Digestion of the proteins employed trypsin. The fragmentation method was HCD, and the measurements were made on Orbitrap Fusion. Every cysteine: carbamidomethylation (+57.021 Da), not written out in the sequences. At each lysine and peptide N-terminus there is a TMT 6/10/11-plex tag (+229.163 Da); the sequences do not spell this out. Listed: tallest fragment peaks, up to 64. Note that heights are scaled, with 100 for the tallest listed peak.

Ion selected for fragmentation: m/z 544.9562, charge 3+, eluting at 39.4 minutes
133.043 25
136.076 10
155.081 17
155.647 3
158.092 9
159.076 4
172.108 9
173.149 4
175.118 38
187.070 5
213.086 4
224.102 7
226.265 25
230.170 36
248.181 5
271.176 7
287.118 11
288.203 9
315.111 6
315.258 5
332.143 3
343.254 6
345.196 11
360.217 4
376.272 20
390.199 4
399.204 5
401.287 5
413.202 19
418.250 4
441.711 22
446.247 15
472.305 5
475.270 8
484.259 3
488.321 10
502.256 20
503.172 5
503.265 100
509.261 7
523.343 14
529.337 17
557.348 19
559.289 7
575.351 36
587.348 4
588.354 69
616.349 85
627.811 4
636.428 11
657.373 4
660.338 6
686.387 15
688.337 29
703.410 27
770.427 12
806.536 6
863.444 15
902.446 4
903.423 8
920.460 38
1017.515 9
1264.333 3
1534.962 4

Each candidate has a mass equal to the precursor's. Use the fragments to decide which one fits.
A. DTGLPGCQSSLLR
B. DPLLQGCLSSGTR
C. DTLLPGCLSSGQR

A.

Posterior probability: 99%
Assignments: 175.12 y1+ | 288.20 y2+ | 401.29 y3+ | 488.32 y4+ | 575.35 y5+ | 703.41 y6+ | 863.44 y7+ | 920.46 y8+ | 1017.52 y9+ | 509.26 y9++ | 345.20 b1+ | 446.25 b2+ | 503.27 b3+ | 616.35 b4+ | 770.43 b6+ | 158.09 y1-NH3+ | 271.18 y2-NH3+ | 557.35 y5-H2O+ | 686.39 y6-NH3+ | 902.45 y8-H2O+ | 418.25 a2+ | 475.27 a3+ | 588.35 a4+ | 155.08 PG internal | 159.08 TG internal | 315.11 PGC internal | 133.04 immonium C(cam) | 230.17 tag ion